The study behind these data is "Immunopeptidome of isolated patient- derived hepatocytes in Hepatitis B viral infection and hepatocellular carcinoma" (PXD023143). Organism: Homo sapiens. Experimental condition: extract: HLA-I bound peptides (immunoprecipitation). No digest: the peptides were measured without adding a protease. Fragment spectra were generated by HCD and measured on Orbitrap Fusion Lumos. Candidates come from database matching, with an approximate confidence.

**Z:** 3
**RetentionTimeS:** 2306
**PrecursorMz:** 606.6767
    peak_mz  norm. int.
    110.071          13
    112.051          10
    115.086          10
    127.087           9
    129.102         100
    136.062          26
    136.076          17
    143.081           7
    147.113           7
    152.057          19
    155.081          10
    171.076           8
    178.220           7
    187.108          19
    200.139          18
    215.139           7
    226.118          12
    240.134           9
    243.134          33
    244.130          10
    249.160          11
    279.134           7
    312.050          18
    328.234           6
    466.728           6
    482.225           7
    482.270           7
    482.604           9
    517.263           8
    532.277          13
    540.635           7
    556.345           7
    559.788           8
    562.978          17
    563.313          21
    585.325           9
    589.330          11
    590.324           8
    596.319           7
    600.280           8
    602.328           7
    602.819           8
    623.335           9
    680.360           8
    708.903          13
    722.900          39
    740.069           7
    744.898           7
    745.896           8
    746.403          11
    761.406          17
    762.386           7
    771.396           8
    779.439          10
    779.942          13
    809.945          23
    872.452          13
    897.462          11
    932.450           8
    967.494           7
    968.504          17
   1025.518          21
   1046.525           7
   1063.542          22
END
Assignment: AKKAVEKPPQTEHIEL (prob. 90%)
Modified residues: none | Formula: C81H136N22O25 | Theoretical neutral mass: 1817.0047 Da | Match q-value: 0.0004
Fragment annotation: 110.071 (immonium H); 200.139 (b2); 243.134 (y2-H2O); 328.234 (b3); 532.277 (y9²⁺); 596.319 (y10²⁺); 722.900 (b13²⁺); 745.896 (y13²⁺); 746.403 (y13²⁺ isotope); 779.439 (b14²⁺); 779.942 (b14²⁺ isotope); 809.945 (y14²⁺); 1046.525 (y9-NH3); 1063.542 (y9)